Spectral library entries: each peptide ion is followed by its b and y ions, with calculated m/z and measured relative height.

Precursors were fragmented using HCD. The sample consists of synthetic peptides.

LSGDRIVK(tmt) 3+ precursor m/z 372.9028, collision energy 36
201.123 40 b2
372.768 290 y4^2
376.276 360 y1
430.282 20 y5^2
458.793 310 y6^2
475.344 390 y2
502.309 999 y7^2
529.273 40 b5
588.428 220 y3

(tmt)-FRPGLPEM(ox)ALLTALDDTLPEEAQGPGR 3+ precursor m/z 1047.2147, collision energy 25
386.215 91 y4
470.728 91 y9^2
679.379 91 b10^2
735.921 182 b11^2
786.445 182 b12^2
821.963 272 b13^2
878.505 272 b14^2
936.019 182 b15^2
940.448 999 y9
993.532 182 b16^2
1044.056 182 b17^2
1053.532 91 y10
1100.598 636 b18^2
1154.580 182 y11
1269.607 182 y12
1384.634 182 y13

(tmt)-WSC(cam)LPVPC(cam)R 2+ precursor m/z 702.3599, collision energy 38
175.119 920 y1
335.150 78 y2
416.250 607 b1
432.202 842 y3
503.282 294 b2
531.271 59 y4
628.324 685 y5
663.312 920 b3
741.408 176 y6
776.396 999 b4
873.449 157 b5
901.438 157 y7
972.517 313 b6
988.470 490 y8

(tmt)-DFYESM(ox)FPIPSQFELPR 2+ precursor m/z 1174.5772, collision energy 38
175.119 240 y1
272.172 400 y2
345.197 999 b1
385.256 370 y3
492.266 639 b2
514.298 90 y4
655.329 529 b3
661.367 120 y5
784.371 699 b4
789.425 110 y6
871.404 619 b5
876.457 80 y7
973.510 829 y8
1018.439 160 b6
1086.594 90 y9
1165.507 120 b7
1183.647 759 y10
1330.715 200 y11
1375.644 40 b9

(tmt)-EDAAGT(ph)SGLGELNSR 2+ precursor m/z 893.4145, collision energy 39
175.119 270 y1
262.151 120 y2
359.213 300 b1
376.194 90 y3
474.240 999 b2
489.278 280 y4
545.277 300 b3
616.314 270 b4
618.321 40 y5
673.335 130 b5
675.342 100 y6
788.426 40 y7
845.448 110 y8
932.480 200 y9

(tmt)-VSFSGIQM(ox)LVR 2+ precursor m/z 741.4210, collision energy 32
175.119 749 y1
329.239 999 b1
416.271 250 b2

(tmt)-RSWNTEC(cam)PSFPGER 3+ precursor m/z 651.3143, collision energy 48
175.119 999 y1
181.095 20 y3^2
193.639 190 b1^2
229.622 80 y4^2
237.155 130 b2^2
304.162 100 y2
330.195 60 b3^2
361.183 170 y3
386.271 150 b1
387.216 210 b4^2
437.740 140 b5^2
458.236 789 y4
473.303 70 b2
502.262 300 b6^2
582.277 70 b7^2
605.304 160 y5
659.383 90 b3
674.319 40 b9^2
692.336 280 y6
773.426 100 b4
789.389 320 y7
874.473 30 b5
949.420 50 y8
1003.516 70 b6

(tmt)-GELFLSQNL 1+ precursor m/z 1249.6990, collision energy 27
246.145 10 y2
287.192 20 b1
374.203 10 y3
416.234 220 b2
461.235 20 y4
529.318 370 b3
574.320 20 y5
676.387 809 b4
721.388 20 y6
789.471 999 b5
834.472 20 y7
876.503 529 b6
1004.561 430 b7
1118.604 380 b8

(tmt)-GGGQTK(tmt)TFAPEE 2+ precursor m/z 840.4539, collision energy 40
148.060 30 y1
277.103 60 y2
287.192 110 b1
344.213 80 b2
374.156 370 y3
401.235 90 b3
445.193 60 y4
494.303 310 b6^2
529.293 230 b4
544.827 729 b7^2
618.361 999 b8^2
630.341 160 b5
653.880 559 b9^2
702.406 30 b10^2
766.927 90 b11^2
987.599 60 b6
1088.646 70 b7
1151.615 90 y8
1235.715 50 b8
1306.752 30 b9

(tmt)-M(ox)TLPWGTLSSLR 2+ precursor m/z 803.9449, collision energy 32
175.119 400 y1
288.203 40 y2
375.235 40 y3
377.206 170 b1
462.267 50 y4
478.253 180 b2
508.780 20 y9^2
575.351 40 y5
591.337 430 b3
676.399 40 y6
688.390 10 b4
733.420 100 y7
874.469 50 b5
919.500 60 y8
931.491 30 b6
1016.552 999 y9
1032.539 50 b7
1129.636 400 y10
1145.623 20 b8
1230.684 260 y11
1232.655 20 b9
1319.687 20 b10
1432.771 50 b11

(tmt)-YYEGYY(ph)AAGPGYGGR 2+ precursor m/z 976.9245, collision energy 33
175.119 270 y1
232.140 110 y2
289.162 260 y3
393.234 999 b1
452.225 130 y4
509.247 60 y5
556.297 400 b2
606.299 360 y6
663.321 340 y7
685.339 569 b3
734.358 150 y8
742.361 180 b4
805.395 110 y9
905.424 160 b5
1048.425 50 y10
1148.454 60 b6
1219.491 80 b7
1268.510 190 y12
1290.528 90 b8
1347.550 70 b9
1397.552 40 y13
1560.615 40 y14
1778.730 20 b14

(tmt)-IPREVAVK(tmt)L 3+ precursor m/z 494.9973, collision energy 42
132.102 40 y1
298.708 270 b3^2
343.254 999 b1
363.229 140 b4^2
412.763 60 b5^2
440.307 20 b2
448.282 160 b6^2
489.360 659 y2
497.816 110 b7^2
570.869 420 y8^2
588.428 360 y3
596.408 10 b3
659.465 450 y4
725.451 10 b4
758.534 110 y5
824.519 20 b5
887.576 90 y6
895.556 60 b6
994.625 70 b7